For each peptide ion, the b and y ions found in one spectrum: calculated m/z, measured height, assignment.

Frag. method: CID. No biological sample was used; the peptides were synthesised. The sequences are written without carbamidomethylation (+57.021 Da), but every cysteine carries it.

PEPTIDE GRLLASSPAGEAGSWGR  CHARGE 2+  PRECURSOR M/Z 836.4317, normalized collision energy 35
327.214	40	b3
418.220	60	y3
440.298	60	b4
455.759	20	b10(2+)
494.236	80	y10(2+)
505.252	50	y4
511.335	130	b5
520.280	30	b11(2+)
537.752	20	y11(2+)
562.273	130	y5
581.268	60	y12(2+)
584.309	20	b13(2+)
598.367	110	b6
616.786	110	y13(2+)
627.826	30	b14(2+)
633.310	999	y6
673.328	20	y14(2+)
685.399	240	b7
720.865	20	b15(2+)
729.870	20	y15(2+)
749.376	20	b16(2+)
762.353	70	y7
782.452	50	b8
807.921	90	y16(2+)
819.374	559	y8
853.489	110	b9
890.411	80	y9
910.510	90	b10
987.464	839	y10
1039.553	899	b11
1074.496	340	y11
1110.590	170	b12
1161.528	529	y12
1167.612	140	b13
1232.565	340	y13
1254.644	170	b14
1345.650	180	y14
1440.723	70	b15
1458.734	240	y15
1497.745	160	b16

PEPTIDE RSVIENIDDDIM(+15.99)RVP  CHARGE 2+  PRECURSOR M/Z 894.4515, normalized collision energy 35
371.240	10	y3
406.735	20	b7(2+)
456.293	30	b4
518.276	40	y4
585.336	250	b5
602.287	20	y10(2+)
631.360	529	y5
666.809	749	y11(2+)
699.378	60	b6
709.335	20	b12(2+)
723.351	30	y12(2+)
746.387	689	y6
787.386	480	b13(2+)
812.462	90	b7
816.401	30	y14(2+)
836.920	819	b14(2+)
861.413	589	y7
927.489	949	b8
976.440	50	y8
1042.516	969	b9
1089.525	20	y9
1157.543	999	b10
1203.567	110	y10
1270.627	70	b11
1445.694	10	y12
1631.795	30	y14

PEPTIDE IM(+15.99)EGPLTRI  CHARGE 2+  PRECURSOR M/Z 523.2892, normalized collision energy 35
261.127	270	b2
288.203	60	y2
389.251	130	y3
390.169	180	b3
393.229	10	y7(2+)
447.191	110	b4
457.742	260	b8(2+)
466.747	380	y8(2+)
502.335	10	y4
599.388	270	y5
656.409	400	y6
657.328	160	b6
758.375	20	b7
785.452	999	y7
914.476	20	b8
932.487	50	y8

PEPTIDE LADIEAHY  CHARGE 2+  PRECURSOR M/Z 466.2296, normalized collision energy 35
182.081	30	y1
185.128	280	b2
300.155	170	b3
319.140	30	y2
374.169	20	y6(2+)
375.693	30	b7(2+)
390.177	90	y3
413.239	90	b4
519.220	270	y4
542.282	50	b5
613.319	10	b6
632.304	170	y5
747.331	999	y6
750.378	50	b7
818.368	130	y7

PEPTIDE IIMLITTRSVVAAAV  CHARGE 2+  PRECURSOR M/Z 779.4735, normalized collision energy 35
260.160	20	y3
331.198	50	y4
430.266	40	y5
471.300	20	b4
515.310	10	b9(2+)
564.844	60	b10(2+)
584.384	20	b5
600.869	90	y12(2+)
614.378	160	b11(2+)
616.366	20	y7
649.897	460	b12(2+)
666.389	40	y13(2+)
685.432	999	b6
720.934	969	b14(2+)
722.931	30	y14(2+)
942.581	20	b8
1029.613	20	b9
1128.681	160	b10
1227.749	160	b11
1298.786	90	b12
1369.824	10	b13

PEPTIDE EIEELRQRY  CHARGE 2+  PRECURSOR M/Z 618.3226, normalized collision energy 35
243.134	43	b2
338.182	65	y2
368.217	478	y5(2+)
372.177	22	b3
432.738	369	y6(2+)
449.735	43	b7(2+)
466.241	195	y3
497.259	43	y7(2+)
501.219	22	b4
527.786	999	b8(2+)
553.801	717	y8(2+)
735.426	22	y5
770.404	87	b6
898.463	43	b7